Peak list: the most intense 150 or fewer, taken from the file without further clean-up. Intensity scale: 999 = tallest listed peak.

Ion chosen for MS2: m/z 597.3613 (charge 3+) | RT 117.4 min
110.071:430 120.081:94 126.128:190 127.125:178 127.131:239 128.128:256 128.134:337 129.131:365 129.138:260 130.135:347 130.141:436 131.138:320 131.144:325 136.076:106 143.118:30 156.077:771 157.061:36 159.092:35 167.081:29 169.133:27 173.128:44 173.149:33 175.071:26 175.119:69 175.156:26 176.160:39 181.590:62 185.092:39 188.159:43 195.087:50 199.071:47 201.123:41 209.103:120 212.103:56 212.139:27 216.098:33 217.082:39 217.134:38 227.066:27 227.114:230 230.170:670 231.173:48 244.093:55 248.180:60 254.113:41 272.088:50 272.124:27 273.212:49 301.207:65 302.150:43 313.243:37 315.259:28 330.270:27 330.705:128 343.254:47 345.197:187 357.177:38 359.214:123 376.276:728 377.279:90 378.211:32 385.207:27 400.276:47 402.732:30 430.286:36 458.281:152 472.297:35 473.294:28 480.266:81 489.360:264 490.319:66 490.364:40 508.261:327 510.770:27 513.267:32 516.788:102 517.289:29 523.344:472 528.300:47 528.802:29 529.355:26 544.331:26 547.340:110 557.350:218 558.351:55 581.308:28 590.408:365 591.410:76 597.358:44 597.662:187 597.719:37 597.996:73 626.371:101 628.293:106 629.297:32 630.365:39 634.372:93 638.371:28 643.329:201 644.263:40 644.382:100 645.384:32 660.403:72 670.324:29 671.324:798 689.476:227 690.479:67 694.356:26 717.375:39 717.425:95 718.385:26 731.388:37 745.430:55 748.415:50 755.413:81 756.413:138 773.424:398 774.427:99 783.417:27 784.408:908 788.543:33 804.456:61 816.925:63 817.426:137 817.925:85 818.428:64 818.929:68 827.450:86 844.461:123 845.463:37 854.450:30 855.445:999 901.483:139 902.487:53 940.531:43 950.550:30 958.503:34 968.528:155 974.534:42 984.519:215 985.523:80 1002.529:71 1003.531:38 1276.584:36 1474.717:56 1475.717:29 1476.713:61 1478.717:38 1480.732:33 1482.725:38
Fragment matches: y1 at 376.276, tag ion at 230.170, tag reporter at 130.141, b5 at 773.424, tag reporter at 129.131, y3 at 590.408, tag reporter at 130.135, tag reporter at 128.134, tag reporter at 131.144, tag reporter at 131.138, y2 at 489.360, tag reporter at 129.138, tag reporter at 128.128, tag reporter at 127.131, y4 at 689.476, b3 at 557.350, b8-H2O at 984.519, tag reporter at 126.128, tag reporter at 127.125, b2 at 458.281, b7 at 901.483, b6 at 844.461, b1 at 359.214, b4-H2O at 626.371, b4 at 644.382, b5+i at 774.427, y1+i at 377.279, b5-H2O at 755.413, b8-H2O+i at 985.523, y3+i at 591.410, b8 at 1002.529, y4+i at 690.479, a5 at 745.430, b3+i at 558.351, b7+i at 902.487, tag ion+i at 231.173, parent³⁺ at 597.358, a8 at 974.534, y2+i at 490.364, b8+i at 1003.531, b6+i at 845.463, a2 at 430.286, y5 at 788.543, b4+i at 645.384, a3 at 529.355
Call: [TMT6plex]-EVVSEAGTVVTIK[TMT6plex] [confident, 99%]
PTMs: a TMT 6/10/11-plex tag on the N-terminus and a TMT 6/10/11-plex tag on K13
Molecular formula: C74[13C]8H142N16[15N]2O25
Cleavages seen: 12 of 12
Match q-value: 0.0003
Measured neutral mass: 1789.062 Da

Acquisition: Sample origin: Sus scrofa domesticus. Sample conditions: material: lung tissue; tmt mix: control and hydrogen sulfide inhalation lung samples; fraction: fraction 4. enzyme=trypsin. Spectra were recorded on Orbitrap Fusion Lumos using HCD fragmentation.